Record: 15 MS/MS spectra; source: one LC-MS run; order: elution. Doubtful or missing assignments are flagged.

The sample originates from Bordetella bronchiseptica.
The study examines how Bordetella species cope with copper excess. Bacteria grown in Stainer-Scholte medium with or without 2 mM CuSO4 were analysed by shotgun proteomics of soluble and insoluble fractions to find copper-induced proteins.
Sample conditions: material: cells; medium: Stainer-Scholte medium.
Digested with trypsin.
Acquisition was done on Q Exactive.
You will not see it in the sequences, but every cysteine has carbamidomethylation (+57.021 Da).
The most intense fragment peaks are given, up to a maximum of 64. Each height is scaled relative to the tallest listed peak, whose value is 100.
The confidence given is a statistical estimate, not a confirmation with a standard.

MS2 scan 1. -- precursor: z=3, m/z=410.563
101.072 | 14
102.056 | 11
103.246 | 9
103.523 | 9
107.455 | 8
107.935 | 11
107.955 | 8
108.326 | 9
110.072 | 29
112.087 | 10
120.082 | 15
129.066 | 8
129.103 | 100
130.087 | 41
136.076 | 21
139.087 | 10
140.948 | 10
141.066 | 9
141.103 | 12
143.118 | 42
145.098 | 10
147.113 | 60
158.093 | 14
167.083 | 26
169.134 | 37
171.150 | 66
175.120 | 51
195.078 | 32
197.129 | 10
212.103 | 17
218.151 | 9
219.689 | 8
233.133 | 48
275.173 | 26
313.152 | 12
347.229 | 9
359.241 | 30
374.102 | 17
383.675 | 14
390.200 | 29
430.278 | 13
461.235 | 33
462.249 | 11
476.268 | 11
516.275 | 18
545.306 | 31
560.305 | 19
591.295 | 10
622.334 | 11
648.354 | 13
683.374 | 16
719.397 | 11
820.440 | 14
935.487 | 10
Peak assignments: 102.056 is imm(E), 129.103 is y_1-H2O, 130.087 is y_1-NH3, 147.113 is y_1, 171.150 is a_2, 313.152 is internal PNT, 347.229 is y_3, 462.249 is y_4, 516.275 is y_9++, 591.295 is y_5, 719.397 is y_6, 820.440 is y_7
Top hit: VVPNTKEDTVK
Assignment confidence: 99%
Lower-ranked matches: none close
Modified residues: none; Elemental formula: C53H92N14O19; Monoisotopic mass: 1228.6663 Da; Bond coverage: 7 of 10; Protein: Aspartate-semialdehyde dehydrogenase (asd, A0ABR4RDB9)

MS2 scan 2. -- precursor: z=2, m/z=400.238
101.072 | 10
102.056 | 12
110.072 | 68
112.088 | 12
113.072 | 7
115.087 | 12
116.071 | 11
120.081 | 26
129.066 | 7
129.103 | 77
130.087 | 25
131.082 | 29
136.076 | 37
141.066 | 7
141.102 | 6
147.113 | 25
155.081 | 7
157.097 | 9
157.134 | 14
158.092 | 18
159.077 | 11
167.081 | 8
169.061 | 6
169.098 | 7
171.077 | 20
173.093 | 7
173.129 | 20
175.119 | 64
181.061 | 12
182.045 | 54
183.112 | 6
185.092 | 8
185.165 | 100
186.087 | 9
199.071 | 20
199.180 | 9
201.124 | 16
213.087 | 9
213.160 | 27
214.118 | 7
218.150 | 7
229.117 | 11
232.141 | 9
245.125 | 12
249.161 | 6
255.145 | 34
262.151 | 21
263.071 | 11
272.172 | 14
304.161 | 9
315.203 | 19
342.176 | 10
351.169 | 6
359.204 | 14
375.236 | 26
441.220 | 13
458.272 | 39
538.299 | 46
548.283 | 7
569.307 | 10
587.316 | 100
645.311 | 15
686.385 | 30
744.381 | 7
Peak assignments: 102.056 is imm(E), 112.088 is imm(R-NH3), 158.092 is y_1-NH3, 175.119 is y_1, 185.165 is a_2, 213.160 is b_2, 255.145 is y_2-NH3, 272.172 is y_2, 342.176 is y_3-NH3, 359.204 is y_3, 458.272 is y_4, 569.307 is y_5-H2O, 587.316 is y_5, 686.385 is y_6
Top hit: IVEVSPR
Assignment confidence: 98%
Lower-ranked matches: none close
Modified residues: none; Elemental formula: C35H62N10O11; Monoisotopic mass: 798.4600 Da; Bond coverage: 6 of 6; Protein: HMGL-like protein (L490_5095, A0ABR4RFS1)

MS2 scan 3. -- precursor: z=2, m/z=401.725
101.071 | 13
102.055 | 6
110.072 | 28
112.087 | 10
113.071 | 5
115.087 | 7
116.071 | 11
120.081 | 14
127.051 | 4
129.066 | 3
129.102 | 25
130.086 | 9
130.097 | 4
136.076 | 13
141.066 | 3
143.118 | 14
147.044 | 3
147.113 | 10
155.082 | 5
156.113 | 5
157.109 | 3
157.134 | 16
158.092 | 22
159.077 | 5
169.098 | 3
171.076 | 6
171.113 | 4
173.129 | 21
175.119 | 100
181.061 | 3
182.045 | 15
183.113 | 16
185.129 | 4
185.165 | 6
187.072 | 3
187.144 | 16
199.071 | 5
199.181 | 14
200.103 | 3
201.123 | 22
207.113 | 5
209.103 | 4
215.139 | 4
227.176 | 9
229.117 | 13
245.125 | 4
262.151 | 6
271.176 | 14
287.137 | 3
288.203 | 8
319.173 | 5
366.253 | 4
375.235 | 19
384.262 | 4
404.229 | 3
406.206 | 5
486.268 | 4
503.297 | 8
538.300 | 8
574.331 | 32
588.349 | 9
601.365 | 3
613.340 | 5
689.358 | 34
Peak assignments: 101.071 is imm(Q), 112.087 is imm(R-NH3), 157.109 is y_1-H2O, 158.092 is y_1-NH3, 175.119 is y_1, 201.123 is a_2, 229.117 is b_2, 271.176 is y_2-NH3, 287.137 is internal AQS, 288.203 is y_2, 375.235 is y_3, 486.268 is y_4-NH3, 503.297 is y_4, 574.331 is y_5, 689.358 is y_6
Top hit: LDAQSIR
Assignment confidence: 95%
Lower-ranked matches: none close
Modified residues: none; Elemental formula: C33H59N11O12; Monoisotopic mass: 801.4345 Da; Bond coverage: 6 of 6; Protein: N-acetyltransferase YedL (L490_2206, A0ABR4REM5)

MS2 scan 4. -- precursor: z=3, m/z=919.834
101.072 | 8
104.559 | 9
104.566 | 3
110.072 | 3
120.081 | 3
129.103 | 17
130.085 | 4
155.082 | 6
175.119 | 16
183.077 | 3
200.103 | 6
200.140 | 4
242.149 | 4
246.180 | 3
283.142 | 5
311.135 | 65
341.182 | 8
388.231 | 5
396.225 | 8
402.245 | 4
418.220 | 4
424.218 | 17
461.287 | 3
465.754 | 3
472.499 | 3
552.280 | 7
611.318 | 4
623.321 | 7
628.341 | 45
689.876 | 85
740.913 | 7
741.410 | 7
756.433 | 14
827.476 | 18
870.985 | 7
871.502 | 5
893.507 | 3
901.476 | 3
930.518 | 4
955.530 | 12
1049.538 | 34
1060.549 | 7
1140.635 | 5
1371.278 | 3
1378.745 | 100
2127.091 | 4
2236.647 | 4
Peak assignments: none
Top hit: no confident match

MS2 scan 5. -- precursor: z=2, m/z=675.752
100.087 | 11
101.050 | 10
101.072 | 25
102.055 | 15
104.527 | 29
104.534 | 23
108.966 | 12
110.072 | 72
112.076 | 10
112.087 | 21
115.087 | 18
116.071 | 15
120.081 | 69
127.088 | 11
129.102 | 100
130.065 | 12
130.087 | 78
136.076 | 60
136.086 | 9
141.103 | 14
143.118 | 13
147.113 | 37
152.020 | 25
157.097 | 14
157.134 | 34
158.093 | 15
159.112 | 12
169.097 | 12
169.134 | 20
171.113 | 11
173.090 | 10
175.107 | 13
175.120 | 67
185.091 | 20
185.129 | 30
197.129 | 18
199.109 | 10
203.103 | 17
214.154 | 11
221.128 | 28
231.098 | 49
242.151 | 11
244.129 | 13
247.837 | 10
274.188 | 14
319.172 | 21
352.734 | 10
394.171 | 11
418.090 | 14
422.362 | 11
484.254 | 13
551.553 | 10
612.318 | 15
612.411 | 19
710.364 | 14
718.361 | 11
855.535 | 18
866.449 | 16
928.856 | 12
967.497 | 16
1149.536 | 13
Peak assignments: none
Top hit: no peptide assigned

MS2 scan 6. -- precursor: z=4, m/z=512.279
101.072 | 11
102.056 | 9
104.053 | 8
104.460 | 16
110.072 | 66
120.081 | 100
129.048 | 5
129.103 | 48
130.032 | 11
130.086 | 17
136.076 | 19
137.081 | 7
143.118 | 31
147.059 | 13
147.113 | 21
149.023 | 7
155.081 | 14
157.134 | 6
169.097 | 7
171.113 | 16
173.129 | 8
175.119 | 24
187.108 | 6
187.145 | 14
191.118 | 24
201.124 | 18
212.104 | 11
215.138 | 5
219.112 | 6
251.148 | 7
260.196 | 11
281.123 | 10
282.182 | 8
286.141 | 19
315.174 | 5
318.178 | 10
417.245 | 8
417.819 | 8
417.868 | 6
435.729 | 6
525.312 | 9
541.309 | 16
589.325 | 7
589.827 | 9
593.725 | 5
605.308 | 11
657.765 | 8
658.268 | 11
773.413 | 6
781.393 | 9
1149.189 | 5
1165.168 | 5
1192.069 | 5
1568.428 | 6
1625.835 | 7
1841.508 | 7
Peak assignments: none
Top hit: unassigned

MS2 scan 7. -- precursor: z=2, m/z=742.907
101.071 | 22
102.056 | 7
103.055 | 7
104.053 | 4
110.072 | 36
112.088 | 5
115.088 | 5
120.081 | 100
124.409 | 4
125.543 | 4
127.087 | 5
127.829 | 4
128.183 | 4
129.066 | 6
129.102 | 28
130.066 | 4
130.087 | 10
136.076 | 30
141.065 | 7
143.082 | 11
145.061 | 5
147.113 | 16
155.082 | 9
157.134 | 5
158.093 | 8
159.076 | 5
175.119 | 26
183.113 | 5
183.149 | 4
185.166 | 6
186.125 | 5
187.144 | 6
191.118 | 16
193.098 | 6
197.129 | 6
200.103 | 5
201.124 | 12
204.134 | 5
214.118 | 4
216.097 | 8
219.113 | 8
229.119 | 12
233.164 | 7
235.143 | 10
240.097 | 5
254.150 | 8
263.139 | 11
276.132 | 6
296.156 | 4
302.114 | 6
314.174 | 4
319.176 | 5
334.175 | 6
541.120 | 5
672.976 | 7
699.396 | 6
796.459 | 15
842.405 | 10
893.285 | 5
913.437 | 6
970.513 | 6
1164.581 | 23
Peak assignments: none
Top hit: none found

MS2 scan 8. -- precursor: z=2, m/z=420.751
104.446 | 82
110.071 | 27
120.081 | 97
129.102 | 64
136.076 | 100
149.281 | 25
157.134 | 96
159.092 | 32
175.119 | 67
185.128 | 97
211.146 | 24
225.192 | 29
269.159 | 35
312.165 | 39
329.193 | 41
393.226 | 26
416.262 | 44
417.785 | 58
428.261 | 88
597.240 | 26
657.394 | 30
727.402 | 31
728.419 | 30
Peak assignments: 157.134 is a_2, 175.119 is y_1, 185.128 is b_2, 312.165 is y_3-NH3, 329.193 is y_3, 428.261 is y_4, 727.402 is y_7
Top hit: IALDVPGR
Assignment confidence: 90%
Lower-ranked matches: none close
Modified residues: none; Elemental formula: C37H65N11O11; Monoisotopic mass: 839.4865 Da; Bond coverage: 5 of 7; Protein: Dihydroxy-acid dehydratase (L490_1794, A0ABR4RDR6)

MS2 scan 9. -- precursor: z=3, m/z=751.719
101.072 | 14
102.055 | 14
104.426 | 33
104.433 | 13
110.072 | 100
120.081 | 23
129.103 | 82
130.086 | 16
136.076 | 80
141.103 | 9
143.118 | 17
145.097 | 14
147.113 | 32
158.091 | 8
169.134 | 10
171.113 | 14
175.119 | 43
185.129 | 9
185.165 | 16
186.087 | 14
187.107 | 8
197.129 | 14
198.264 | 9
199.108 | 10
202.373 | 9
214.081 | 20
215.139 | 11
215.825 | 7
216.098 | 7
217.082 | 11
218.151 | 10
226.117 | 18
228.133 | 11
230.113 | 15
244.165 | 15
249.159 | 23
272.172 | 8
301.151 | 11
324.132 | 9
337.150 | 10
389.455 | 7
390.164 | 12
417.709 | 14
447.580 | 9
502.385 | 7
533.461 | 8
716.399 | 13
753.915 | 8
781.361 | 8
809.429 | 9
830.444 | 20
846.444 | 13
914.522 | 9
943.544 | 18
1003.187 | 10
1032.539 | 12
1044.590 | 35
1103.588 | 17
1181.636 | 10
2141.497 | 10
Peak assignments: none
Top hit: unidentified

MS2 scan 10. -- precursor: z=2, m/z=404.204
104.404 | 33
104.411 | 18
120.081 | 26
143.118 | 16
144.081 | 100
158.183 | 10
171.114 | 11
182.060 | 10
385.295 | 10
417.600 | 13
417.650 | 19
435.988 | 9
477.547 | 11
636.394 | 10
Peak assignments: none
Top hit: unassigned

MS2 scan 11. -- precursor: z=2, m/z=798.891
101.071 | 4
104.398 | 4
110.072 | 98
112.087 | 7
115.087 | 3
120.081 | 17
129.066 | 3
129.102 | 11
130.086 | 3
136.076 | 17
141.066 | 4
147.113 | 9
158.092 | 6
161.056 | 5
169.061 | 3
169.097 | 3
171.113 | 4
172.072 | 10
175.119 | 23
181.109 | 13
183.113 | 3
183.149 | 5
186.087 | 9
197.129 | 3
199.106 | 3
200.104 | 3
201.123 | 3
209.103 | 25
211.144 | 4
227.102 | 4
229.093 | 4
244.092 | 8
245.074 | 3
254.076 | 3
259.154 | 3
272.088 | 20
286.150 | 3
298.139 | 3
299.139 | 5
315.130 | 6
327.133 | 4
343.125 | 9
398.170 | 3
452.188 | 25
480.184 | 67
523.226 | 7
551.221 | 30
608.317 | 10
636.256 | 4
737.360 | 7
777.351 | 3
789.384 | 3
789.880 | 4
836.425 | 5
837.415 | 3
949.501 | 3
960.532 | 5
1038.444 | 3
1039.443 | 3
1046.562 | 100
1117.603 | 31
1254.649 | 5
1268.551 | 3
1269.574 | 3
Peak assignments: none
Top hit: no confident match

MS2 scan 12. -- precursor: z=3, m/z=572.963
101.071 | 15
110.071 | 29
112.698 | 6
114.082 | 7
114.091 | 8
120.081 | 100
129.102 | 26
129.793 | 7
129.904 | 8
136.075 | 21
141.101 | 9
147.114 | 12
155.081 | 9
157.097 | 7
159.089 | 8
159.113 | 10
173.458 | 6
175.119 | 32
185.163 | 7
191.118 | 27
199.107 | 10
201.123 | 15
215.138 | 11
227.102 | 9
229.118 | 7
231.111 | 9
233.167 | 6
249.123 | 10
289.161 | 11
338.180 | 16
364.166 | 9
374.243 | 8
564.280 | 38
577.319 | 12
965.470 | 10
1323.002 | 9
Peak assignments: none
Top hit: unidentified

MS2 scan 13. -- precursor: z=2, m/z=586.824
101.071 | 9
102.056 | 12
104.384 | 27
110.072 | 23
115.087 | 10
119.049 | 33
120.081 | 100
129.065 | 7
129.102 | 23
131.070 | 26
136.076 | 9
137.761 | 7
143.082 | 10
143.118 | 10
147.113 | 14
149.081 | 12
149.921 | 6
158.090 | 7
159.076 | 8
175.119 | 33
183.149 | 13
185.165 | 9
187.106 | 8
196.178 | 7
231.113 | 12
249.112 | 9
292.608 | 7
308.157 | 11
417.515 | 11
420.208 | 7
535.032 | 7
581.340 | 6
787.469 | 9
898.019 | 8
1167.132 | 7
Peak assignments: none
Top hit: unidentified

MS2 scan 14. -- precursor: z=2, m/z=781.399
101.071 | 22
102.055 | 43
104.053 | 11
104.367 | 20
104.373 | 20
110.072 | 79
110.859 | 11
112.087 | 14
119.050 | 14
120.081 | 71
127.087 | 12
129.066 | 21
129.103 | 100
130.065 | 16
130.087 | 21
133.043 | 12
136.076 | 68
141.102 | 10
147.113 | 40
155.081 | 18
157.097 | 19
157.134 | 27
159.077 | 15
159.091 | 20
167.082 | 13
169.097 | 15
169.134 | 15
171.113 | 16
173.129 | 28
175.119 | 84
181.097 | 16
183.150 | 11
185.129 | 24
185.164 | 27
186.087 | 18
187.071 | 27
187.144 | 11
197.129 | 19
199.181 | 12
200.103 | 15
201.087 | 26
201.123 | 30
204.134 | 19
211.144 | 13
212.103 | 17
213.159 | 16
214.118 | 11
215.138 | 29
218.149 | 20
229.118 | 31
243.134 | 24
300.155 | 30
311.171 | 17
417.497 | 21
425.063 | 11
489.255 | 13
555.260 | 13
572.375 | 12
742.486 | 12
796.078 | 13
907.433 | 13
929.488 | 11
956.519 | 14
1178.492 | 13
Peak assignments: none
Top hit: not identified

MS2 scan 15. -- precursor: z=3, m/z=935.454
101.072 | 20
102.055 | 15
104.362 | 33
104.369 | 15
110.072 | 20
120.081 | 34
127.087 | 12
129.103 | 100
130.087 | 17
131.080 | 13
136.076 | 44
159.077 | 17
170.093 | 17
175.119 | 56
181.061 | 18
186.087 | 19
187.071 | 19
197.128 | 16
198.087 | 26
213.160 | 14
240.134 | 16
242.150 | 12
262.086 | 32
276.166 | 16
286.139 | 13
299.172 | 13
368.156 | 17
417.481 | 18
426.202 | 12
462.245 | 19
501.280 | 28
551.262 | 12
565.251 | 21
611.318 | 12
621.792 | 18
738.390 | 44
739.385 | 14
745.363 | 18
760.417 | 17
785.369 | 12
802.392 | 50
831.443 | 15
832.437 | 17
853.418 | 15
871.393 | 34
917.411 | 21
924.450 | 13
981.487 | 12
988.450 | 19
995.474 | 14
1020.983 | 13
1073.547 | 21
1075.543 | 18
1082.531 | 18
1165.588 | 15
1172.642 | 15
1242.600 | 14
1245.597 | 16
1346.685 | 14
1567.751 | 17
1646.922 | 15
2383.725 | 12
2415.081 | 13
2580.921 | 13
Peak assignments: none
Top hit: none found